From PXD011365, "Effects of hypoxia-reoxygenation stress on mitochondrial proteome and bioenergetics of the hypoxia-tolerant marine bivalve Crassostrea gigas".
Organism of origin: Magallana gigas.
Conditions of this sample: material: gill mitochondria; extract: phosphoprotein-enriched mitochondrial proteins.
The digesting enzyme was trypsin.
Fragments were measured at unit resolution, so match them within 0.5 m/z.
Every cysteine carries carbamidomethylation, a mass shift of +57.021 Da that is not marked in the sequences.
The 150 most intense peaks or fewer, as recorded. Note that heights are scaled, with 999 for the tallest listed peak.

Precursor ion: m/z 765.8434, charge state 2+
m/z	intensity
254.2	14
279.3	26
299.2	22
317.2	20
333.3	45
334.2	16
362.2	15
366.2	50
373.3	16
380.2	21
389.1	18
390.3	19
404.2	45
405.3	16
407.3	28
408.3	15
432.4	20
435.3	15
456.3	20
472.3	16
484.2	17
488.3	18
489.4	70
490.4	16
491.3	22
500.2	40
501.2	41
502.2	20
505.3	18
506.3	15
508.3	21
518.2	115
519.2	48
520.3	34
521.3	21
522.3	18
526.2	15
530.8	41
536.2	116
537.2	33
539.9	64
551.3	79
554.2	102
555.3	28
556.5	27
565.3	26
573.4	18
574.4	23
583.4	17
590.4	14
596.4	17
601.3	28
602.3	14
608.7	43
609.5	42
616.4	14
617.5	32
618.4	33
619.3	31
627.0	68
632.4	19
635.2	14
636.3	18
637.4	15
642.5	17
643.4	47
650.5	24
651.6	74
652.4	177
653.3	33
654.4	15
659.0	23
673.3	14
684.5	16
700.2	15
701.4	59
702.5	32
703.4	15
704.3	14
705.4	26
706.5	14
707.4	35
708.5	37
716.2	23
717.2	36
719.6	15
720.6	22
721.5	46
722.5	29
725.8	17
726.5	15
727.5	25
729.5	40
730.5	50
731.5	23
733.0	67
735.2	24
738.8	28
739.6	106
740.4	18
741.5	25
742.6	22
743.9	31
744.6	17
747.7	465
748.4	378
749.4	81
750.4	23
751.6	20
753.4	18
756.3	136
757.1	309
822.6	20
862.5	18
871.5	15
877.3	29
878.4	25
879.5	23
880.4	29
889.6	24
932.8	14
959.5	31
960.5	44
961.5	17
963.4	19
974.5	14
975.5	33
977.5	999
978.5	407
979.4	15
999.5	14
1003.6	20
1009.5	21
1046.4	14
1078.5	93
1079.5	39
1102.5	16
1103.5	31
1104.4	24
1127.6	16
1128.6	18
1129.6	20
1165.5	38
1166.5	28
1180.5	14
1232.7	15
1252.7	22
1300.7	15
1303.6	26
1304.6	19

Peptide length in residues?
Residues: 14.

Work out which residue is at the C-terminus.
Arginine [R].

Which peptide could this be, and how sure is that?
YDSSTPNNTFAGTR
Probability correct: 0.99

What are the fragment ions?
b2 279.3, y3 333.3, b3 366.2, y4 404.2, y4 isotope 405.3, b5-H2O 536.2, b5-H2O isotope 537.2, y5 551.3, b5 554.2, b5 isotope 555.3, y6 652.4, y6 isotope 653.3, b7-NH3 or y7-H2O 748.4, prec-H2O++ 757.1, y8 880.4, y9-H2O 959.5, y9-NH3 960.5, y9-NH3 isotope 961.5, y9 977.5, y9 isotope 978.5, y10 1078.5, y10 isotope 1079.5, y11 1165.5, y11 isotope 1166.5, y12 1252.7

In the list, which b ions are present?
b2, b3 and b5.

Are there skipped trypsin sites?
Count: 0.

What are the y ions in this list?
y3, y4, y5, y6, y8, y9, y10, y11 and y12.